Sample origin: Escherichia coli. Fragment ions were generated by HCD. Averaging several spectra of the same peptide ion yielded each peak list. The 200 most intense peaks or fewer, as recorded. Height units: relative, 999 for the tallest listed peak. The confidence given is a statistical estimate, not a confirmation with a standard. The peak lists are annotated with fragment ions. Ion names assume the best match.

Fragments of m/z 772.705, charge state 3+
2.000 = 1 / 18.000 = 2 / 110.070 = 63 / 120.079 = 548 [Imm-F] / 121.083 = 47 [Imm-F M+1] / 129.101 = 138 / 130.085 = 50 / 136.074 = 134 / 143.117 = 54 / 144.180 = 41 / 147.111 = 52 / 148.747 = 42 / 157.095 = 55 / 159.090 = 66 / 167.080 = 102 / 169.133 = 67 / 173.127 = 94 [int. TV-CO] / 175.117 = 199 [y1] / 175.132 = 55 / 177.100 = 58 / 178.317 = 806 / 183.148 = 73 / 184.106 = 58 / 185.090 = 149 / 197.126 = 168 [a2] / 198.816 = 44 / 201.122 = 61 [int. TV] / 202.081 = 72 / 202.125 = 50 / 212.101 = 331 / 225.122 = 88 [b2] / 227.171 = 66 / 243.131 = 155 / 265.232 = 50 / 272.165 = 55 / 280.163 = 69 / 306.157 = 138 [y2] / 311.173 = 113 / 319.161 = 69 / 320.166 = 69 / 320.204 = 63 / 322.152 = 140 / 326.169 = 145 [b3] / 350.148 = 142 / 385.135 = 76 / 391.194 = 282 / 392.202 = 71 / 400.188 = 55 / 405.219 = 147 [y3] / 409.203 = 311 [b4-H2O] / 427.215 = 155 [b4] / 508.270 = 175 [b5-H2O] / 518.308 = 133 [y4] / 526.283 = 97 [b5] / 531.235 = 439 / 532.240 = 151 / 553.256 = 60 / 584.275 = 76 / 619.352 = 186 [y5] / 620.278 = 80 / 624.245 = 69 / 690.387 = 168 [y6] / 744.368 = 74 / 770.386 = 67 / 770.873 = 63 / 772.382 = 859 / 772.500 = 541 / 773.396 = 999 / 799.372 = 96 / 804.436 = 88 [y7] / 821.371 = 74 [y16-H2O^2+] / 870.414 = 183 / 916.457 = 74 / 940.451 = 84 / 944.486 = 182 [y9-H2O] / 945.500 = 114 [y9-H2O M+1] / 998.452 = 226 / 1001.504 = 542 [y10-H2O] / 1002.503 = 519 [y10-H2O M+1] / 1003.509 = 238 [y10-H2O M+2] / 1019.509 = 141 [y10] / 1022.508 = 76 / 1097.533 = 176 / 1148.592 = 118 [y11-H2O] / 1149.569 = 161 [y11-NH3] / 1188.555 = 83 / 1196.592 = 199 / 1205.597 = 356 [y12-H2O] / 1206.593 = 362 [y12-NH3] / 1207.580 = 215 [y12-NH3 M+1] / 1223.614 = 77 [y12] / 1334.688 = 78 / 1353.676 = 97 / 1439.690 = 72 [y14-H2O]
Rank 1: E[-18.0106]LTTVMSN[+0.9840]SFGFGGTNATLVMR
Assignment confidence: 99%
Protein: 3-oxoacyl-[acyl-carrier-protein] synthase 1 (fabB, P0A953); Residues: 381-402; Organism: Escherichia coli